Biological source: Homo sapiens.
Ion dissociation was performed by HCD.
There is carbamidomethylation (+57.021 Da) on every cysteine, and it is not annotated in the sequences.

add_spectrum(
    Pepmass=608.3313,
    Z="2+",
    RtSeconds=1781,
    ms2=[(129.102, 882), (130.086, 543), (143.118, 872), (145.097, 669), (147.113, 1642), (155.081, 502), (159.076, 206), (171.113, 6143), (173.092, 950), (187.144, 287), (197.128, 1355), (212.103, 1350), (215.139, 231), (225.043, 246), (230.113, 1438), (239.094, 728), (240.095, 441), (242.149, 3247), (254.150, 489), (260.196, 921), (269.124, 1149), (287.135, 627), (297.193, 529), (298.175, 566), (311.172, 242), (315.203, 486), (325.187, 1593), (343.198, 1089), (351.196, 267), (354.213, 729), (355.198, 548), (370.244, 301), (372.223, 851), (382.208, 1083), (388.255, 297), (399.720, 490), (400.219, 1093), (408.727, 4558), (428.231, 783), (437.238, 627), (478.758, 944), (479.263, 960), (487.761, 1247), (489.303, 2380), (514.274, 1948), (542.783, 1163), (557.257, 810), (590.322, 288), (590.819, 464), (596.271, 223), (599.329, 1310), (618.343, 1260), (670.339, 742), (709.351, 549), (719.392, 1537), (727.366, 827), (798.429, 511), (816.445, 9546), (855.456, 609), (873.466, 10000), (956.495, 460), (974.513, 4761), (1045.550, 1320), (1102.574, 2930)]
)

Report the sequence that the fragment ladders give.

The precursor, m/z 608.3313 with charge state 2+, has neutral mass 1214.648 Da.

y ladder from the C-terminus, baseline water + proton = 19.018:
y1 147.113: +128.095 = K
y2 260.196: +113.083 = L/I
y3 388.255: +128.059 = Q
y4 489.303: +101.048 = T
y5 618.343: +129.040 = E
y6 719.392: +101.049 = T
y7 816.445: +97.053 = P
y8 873.466: +57.021 = G
y9 974.513: +101.047 = T
y10 1045.550: +71.037 = A
y11 1102.574: +57.024 = G
From the final y ion to the full peptide (MH+): 113.08 = L/I

From a start of one proton (1.007), the b ions read from the N-terminal end:
b2 171.113: +170.106 = a gap that fits A + V, or G + L/I (order open)
b3 242.149: +71.036 = A
b4 343.198: +101.049 = T
b5 400.219: +57.021 = G
b ion 727.366: +327.147 = residues not identified by this step

LGATGPTETQIK, calculated mass 1214.651 Da, is the peptide that was matched. These steps cannot tell L from I.

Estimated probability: 99%
Labelled peaks:
- y1-H2O, 129.102
- y1-NH3, 130.086
- a2, 143.118
- internal-AT-CO, 145.097
- y1, 147.113
- internal-GP, 155.081
- internal-TG, 159.076
- b2, 171.113
- internal-AT, 173.092
- internal-TQ-H2O, 212.103
- internal-TQ, 230.113
- b3, 242.149
- y2, 260.196
- internal-GATG, 287.135
- a4, 315.203
- b4-H2O, 325.187
- b4, 343.198
- y6-H2O++, 351.196
- y3-H2O, 370.244
- a5, 372.223
- b5-H2O, 382.208
- y3, 388.255
- y7-H2O++, 399.720
- b5, 400.219
- y7++, 408.727
- y8-H2O++, 428.231
- y8++, 437.238
- y9-H2O++, 478.758
- b6-H2O, 479.263
- y9++, 487.761
- y4, 489.303
- y10-H2O++, 514.274
- y11-H2O++, 542.783
- internal-PTETQ, 557.257
- p-H2O++, 599.329
- y5, 618.343
- internal-PTETQI, 670.339
- b8-H2O, 709.351
- y6, 719.392
- b8, 727.366
- y7-H2O, 798.429
- y7, 816.445
- y8-H2O, 855.456
- y8, 873.466
- y9-H2O, 956.495
- y9, 974.513
- y10, 1045.550
- y11, 1102.574